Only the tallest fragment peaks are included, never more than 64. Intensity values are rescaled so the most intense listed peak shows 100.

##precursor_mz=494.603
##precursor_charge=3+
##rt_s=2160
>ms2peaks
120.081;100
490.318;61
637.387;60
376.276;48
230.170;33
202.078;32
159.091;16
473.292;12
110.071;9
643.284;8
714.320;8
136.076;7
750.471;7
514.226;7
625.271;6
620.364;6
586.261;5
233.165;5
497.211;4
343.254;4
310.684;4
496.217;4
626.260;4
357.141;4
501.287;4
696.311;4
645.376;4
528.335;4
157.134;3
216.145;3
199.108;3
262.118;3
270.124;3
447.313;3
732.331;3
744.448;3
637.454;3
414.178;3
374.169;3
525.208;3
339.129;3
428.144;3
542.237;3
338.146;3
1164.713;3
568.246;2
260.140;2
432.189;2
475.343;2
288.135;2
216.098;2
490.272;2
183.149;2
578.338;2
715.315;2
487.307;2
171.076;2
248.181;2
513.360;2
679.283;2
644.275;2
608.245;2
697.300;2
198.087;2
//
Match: QSGTWTAIFNK(tmt) (confident, 99%)
Chemical formula: C65[13C]4H105N16[15N]O19 | Monoisotopic mass: 1480.7877 Da | Explained intensity: 70% | Neutral mass: 1480.787 Da | Residues whose order the peaks leave open: Q1-S2, G3-T4, W5-A7
Ions assigned:
immonium F 120.081
immonium W 159.091
b2-H2O 198.087
b2 216.098
tag ion 230.170
internal TW-CO 260.140
internal FN 262.118
internal TW-H2O 270.124
internal TW 288.135
y3-NH3^2 310.684
b4-NH3 357.141
b4 374.169
y1 376.276
internal SGTW 432.189
y2-NH3 473.292
y2 490.318
b5-H2O 542.237
y3-NH3 620.364
y3 637.387
b6-H2O 643.284
b7-H2O 714.320
b7 732.331
y4 750.471

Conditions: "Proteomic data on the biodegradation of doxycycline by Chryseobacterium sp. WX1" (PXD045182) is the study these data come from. Origin (species): Chryseobacterium sp. P567. Conditions of this sample: strain: WX1; material: cells; time: 24 h; medium: doxycycline degradation medium. Proteins were digested with trypsin. Recorded with HCD fragmentation (instrument: Orbitrap Exploris 480).